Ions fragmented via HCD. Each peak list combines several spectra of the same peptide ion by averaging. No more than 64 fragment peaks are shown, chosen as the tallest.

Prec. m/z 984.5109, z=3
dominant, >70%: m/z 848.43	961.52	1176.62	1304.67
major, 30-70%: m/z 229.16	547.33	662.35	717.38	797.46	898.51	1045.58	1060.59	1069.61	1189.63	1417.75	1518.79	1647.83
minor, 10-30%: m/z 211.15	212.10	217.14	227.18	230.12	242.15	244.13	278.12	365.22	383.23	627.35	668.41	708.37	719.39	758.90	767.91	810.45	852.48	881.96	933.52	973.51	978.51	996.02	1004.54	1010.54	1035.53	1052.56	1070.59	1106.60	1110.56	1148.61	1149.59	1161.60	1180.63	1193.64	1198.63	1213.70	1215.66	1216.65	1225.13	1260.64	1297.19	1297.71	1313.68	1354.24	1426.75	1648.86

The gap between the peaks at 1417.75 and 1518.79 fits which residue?
The step is 101.04; threonine (T) has residue mass 101.05 and matches it.

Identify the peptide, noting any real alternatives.
VVREALETFMKETIDEVLWDTLSAR
ID confidence: 99%
Other contenders: nothing close

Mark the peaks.
547.33 -> y5, 662.35 -> y6 +D, 848.43 -> y7 +W, 961.52 -> y8 +L, 1060.59 -> y9 +V, 1189.63 -> y10 +E, 1417.75 -> y12 +ID, 1518.79 -> y13 +T, 1426.75 -> y24^2+, 668.41 -> b6, 797.46 -> b7 +E, 898.51 -> b8 +T, 1045.58 -> b9 +F, 1176.62 -> b10 +M, 717.38 -> b12^2+ +KE, 767.91 -> b13^2+ +T, 881.96 -> b15^2+ +ID, 996.02 -> b17^2+ +EV, 1052.56 -> b18^2+ +L, 708.37 -> b12-18^2+, 758.90 -> b13-18^2+, 1148.61 -> a10, 978.51 -> precursor-18^3+

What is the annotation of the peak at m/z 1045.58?
Ion b9 is the peak at m/z 1045.58: the first 9 residues (VVREALETF), charge 1+.

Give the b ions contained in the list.
b6, b7, b8, b9, b10, b12, b13, b15, b17 and b18.